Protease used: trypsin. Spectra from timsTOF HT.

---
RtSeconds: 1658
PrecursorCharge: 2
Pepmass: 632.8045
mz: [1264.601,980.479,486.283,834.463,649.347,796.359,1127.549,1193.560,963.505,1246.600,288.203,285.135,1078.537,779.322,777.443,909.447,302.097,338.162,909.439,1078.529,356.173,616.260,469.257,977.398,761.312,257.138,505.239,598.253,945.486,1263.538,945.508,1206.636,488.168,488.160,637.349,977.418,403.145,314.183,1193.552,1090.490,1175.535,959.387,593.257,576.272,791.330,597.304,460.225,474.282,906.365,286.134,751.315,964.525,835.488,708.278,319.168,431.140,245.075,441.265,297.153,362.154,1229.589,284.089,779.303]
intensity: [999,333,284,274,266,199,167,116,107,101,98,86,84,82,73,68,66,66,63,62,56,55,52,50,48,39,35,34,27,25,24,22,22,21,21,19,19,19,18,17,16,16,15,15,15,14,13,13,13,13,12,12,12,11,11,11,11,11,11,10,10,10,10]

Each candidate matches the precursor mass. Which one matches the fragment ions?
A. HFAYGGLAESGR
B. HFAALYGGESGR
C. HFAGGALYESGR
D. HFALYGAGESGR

Choice D, HFALYGAGESGR. b and y ions matched in the spectrum: 7 for A, 8 for B, 7 for C and 11 for D.

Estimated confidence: 99%
Annotated peaks: 1264.601 -> precursor, 980.479 -> y(10), 796.359 -> y(8), 1127.549 -> y(11), 285.135 -> b(2), 779.322 -> y(8)-NH3, 338.162 -> b(3)-H2O, 909.439 -> y(9), 356.173 -> b(3), 616.260 -> y(7)-NH3, 469.257 -> b(4), 257.138 -> a(2), 505.239 -> y(5), 1090.490 -> b(11), 576.272 -> y(6), 319.168 -> y(3)